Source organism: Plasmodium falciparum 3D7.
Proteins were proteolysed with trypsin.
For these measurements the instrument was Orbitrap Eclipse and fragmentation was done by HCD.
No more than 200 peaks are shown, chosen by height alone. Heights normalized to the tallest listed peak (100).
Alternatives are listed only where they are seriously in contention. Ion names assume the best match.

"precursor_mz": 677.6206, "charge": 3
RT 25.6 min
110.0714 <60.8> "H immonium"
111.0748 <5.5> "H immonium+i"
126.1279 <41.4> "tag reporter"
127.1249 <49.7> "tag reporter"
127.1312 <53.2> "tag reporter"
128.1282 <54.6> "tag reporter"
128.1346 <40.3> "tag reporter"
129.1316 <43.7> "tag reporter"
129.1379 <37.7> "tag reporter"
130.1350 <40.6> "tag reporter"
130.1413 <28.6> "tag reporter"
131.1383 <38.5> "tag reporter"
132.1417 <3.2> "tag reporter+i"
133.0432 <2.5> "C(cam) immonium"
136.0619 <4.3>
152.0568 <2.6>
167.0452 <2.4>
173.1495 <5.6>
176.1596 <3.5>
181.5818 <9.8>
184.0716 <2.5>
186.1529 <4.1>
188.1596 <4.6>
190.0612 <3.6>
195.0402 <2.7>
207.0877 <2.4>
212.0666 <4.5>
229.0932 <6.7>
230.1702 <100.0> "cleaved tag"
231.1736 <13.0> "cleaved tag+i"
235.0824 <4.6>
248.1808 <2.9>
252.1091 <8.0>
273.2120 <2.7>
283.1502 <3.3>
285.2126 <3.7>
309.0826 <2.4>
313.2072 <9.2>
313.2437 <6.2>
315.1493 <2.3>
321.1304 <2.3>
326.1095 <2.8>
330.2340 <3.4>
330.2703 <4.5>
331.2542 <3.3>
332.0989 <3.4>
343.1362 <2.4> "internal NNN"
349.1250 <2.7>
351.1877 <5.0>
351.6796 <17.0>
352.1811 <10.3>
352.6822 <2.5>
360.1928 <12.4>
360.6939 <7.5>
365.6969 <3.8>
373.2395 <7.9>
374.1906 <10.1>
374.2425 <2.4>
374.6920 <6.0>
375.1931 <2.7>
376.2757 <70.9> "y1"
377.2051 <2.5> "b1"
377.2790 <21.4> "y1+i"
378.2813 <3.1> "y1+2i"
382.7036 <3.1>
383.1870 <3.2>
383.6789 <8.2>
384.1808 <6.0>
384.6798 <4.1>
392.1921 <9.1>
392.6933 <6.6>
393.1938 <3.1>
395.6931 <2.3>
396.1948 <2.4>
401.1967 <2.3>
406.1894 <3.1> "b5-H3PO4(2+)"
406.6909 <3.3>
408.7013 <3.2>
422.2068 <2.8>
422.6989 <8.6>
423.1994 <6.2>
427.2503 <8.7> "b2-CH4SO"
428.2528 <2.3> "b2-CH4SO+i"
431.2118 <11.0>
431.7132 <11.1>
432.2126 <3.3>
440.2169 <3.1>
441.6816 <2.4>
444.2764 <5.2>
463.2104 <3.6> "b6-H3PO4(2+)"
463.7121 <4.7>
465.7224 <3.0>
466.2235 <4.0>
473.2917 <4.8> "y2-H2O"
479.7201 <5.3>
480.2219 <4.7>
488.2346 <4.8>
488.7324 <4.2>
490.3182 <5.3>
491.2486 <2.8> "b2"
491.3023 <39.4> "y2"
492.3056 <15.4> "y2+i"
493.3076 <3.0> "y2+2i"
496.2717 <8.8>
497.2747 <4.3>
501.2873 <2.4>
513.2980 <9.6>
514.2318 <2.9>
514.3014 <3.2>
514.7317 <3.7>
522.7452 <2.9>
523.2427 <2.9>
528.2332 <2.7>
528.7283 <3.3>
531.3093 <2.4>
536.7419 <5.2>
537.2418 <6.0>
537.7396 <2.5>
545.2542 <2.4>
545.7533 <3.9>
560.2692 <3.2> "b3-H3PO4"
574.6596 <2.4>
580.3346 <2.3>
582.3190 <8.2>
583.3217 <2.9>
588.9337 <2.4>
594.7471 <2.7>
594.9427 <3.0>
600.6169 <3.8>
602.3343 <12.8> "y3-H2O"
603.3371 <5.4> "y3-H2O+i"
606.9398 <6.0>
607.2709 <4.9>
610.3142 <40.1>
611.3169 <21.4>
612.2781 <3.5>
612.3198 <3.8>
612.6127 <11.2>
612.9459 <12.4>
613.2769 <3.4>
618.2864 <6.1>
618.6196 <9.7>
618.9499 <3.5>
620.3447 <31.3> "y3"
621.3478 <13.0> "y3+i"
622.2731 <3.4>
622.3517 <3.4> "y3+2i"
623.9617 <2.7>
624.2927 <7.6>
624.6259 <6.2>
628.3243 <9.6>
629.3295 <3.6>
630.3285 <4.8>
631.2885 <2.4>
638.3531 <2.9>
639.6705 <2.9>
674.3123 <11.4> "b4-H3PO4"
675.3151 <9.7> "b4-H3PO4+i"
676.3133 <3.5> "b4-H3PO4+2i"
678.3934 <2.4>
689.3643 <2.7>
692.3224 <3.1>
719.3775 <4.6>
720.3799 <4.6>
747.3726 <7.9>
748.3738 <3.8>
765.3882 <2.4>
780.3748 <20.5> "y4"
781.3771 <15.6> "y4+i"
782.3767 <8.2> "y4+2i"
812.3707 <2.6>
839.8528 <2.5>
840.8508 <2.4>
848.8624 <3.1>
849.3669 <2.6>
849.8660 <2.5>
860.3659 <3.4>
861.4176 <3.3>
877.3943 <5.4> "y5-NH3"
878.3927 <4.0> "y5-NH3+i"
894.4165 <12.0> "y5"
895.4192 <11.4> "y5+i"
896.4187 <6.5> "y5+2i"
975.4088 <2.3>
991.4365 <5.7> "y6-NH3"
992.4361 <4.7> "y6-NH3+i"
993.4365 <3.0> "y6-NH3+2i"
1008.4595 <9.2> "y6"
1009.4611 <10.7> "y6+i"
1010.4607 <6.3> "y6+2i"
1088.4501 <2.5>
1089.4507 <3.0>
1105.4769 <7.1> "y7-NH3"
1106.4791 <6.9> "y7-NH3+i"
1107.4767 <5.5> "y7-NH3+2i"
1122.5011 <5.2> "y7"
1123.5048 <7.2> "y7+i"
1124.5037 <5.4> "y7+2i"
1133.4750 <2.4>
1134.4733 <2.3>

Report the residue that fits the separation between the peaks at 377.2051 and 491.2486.
gap=114.0435; residue=asparagine (N); residue mass=114.0429

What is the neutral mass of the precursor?
The m/z less the proton mass (1.00728), all multiplied by 3, is 2029.840 Da.

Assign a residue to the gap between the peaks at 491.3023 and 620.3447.
The observed gap, 129.0424, agrees with the residue mass of glutamate (E), 129.0426.

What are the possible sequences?
[TMT6plex]-M[Oxidation]NS[Phospho]NHNNNC[Carbamidomethyl]EDK[TMT6plex]
Confidence: 99%
Competing matches: none close

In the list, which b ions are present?
b1 and b2.